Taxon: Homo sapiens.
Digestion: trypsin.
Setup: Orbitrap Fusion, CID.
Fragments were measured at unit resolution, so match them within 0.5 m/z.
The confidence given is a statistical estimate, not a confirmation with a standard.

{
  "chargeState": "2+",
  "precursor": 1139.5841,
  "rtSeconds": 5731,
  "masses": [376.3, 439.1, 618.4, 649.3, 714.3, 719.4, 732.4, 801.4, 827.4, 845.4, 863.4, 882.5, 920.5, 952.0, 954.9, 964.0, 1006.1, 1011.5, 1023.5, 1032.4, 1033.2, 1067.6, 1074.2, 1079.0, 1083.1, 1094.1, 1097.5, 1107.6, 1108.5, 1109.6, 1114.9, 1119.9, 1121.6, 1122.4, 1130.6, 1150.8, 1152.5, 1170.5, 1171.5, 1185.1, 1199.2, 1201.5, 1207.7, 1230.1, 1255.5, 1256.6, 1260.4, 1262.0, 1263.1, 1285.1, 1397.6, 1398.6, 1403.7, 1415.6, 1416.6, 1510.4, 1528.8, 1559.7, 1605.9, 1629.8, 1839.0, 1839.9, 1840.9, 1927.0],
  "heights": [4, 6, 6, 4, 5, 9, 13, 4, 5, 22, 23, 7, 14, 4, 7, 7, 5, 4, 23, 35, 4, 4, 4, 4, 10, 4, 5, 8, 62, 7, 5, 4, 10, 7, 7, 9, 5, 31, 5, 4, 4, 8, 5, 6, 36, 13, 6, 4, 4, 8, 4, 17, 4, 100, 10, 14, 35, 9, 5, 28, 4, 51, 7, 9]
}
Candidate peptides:
* ITHSPLTIC(cam)FPEYTGANK(tmt), high, 90%
Calculated mass: 2277.1666 Da
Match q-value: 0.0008
Source protein: Guanine nucleotide-binding protein G(i) subunit alpha-2 (GNAI2, P04899)
Location: 279-296
Protein's organism: Homo sapiens
Observed mass: 2277.154 Da
Peak assignments: {"376.3": "y1", "439.1": "b4", "618.4": "y4", "649.3": "b6", "719.4": "y5", "732.4": "b7-H2O", "845.4": "b8-H2O", "863.4": "b8", "882.5": "y6", "920.5": "y14(2+)", "952.0": "b17(2+)", "964.0": "y15(2+)", "1011.5": "y7", "1023.5": "b9", "1032.4": "y16(2+)", "1083.1": "y17(2+)", "1108.5": "y8", "1109.6": "y8 isotope", "1130.6": "precursor-H2O(2+)", "1152.5": "b10-H2O", "1170.5": "b10", "1171.5": "b10 isotope", "1255.5": "y9", "1256.6": "y9 isotope", "1397.6": "y10-H2O", "1398.6": "y10-NH3", "1415.6": "y10", "1416.6": "y10 isotope", "1528.8": "y11", "1559.7": "b13", "1629.8": "y12", "1839.9": "y14", "1840.9": "y14 isotope", "1927.0": "y15"}